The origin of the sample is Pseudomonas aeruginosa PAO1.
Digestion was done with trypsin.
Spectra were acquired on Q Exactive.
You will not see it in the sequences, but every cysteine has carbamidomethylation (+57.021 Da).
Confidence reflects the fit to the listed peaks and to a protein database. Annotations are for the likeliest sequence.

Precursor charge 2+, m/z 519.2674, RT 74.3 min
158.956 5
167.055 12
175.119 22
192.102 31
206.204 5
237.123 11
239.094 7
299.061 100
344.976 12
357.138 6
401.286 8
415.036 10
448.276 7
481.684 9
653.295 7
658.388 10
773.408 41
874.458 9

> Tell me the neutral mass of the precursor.
First m/z − 1.00728, then × 2: 1036.520 Da.

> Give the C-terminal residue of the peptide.
R, that is, arginine.

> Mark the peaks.
175.119 = y1 | 237.123 = a2 | 401.286 = y3 | 658.388 = y5 | 773.408 = y6 | 874.458 = y7

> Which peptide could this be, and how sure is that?
YTDEQLLR
Estimated probability: 99%
Could also be: -

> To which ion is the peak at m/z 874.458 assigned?
m/z 874.458 represents y7, namely the last 7 residues (TDEQLLR), charge 1+.

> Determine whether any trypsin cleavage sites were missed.
None.

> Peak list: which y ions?
y1, y3, y5, y6 and y7.

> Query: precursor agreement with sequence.
By calculation the m/z is 519.2667, which means an error of +1.3 ppm.